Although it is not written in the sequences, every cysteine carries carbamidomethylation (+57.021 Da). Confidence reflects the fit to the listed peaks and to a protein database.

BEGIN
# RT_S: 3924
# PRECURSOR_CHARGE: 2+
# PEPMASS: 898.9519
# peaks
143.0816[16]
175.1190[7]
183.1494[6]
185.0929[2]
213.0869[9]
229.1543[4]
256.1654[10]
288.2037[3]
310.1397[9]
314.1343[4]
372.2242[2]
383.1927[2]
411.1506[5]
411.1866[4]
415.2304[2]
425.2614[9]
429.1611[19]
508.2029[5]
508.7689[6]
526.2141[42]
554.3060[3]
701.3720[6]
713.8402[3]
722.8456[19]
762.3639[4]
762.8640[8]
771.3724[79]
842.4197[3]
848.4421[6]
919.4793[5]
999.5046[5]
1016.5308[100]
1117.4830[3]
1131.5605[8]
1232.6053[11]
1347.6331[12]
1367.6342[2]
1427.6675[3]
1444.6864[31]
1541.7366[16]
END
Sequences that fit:
- [+43.0058]-VLPPDTDPAFFEHLR 99%
Elemental formula: C83H121N21O24
Mass error: -0.0 ppm
Share of listed intensity explained: 93%
Cleavages seen: 14 of 14
Observed mass: 1795.889 Da
Matched peaks:
* 175.1190 = y1
* 288.2037 = y2
* 425.2614 = y3
* 554.3060 = y4
* 701.3720 = y5
* 848.4421 = y6
* 919.4793 = y7
* 1016.5308 = y8
* 508.7689 = y8²⁺
* 1131.5605 = y9
* 1232.6053 = y10
* 1347.6331 = y11
* 1444.6864 = y12
* 722.8456 = y12²⁺
* 1541.7366 = y13
* 771.3724 = y13²⁺
* 143.0816 = b1
* 256.1654 = b2
* 999.5046 = y8-NH3
* 1427.6675 = y12-NH3
* 713.8402 = y12-H2O²⁺
* 762.3639 = y13-H2O²⁺
* 762.8640 = y13-NH3²⁺
* 185.0929 = int PD-CO
* 213.0869 = int PD
* 310.1397 = int PPD
* 314.1343 = int PDT
* 411.1866 = int PPDT
* 429.1611 = int PDTD
* 526.2141 = int PPDTD

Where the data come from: Taxonomy: Homo sapiens. Recorded for this sample: clinical group: histologically normal; time: adult; material: monocytes; extract: basic reversed-phase peptide fractionation; method: basic reversed-phase fractionation, LTQ Orbitrap Elite; fraction: 15. Note that fragmentation was by HCD.